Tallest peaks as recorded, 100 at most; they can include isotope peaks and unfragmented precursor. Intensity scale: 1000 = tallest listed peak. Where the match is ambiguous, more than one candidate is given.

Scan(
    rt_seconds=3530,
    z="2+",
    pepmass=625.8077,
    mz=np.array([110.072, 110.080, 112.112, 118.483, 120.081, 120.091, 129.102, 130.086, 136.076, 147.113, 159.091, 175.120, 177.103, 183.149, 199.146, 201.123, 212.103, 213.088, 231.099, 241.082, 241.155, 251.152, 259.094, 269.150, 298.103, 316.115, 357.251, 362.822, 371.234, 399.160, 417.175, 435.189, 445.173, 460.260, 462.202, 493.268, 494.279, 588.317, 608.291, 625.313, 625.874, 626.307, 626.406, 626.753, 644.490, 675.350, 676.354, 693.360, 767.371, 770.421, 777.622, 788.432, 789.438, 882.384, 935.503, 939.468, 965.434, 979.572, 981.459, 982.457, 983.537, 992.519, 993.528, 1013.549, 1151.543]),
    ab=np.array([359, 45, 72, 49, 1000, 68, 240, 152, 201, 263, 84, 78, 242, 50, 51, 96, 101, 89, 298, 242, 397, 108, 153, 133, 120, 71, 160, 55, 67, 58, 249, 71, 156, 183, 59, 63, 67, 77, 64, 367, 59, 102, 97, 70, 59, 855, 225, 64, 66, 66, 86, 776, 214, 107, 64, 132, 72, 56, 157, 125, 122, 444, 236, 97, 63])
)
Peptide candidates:
- EEGFLSQCPIK, 0.99
PTMs: none; Chemical formula: C55H87N13O18S; Theoretical neutral mass: 1249.6013 Da; Precursor mass error: -0.3 ppm; Bonds covered: 8 of 10; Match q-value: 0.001; Protein's organism: Mus musculus; Precursor neutral mass: 1249.601 Da; Stretches of unproven order: P9-I10
What each peak is:
  120.081 immonium F
  129.102 y1-H2O
  130.086 y1-NH3
  147.113 y1
  201.123 internal LS
  231.099 a2
  241.082 b2-H2O
  259.094 b2
  298.103 b3-H2O
  316.115 b3
  357.251 y3
  445.173 b4-H2O
  460.260 y4
  588.317 y5
  675.350 y6
  676.354 y6 iso1
  770.421 y7-H2O
  788.432 y7
  789.438 y7 iso1
  935.503 y8
  992.519 y9
  993.528 y9 iso1

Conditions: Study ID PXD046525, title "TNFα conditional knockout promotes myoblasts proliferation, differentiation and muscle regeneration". This one is from Mus musculus. The sample: material: primary myoblasts; genotype: floxed control (Tnf flox); time: 2 days differentiation; extract: cytoplasmic protein fraction. The digesting enzyme was trypsin. Acquisition details: instrument Orbitrap Exploris 480, fragmentation HCD.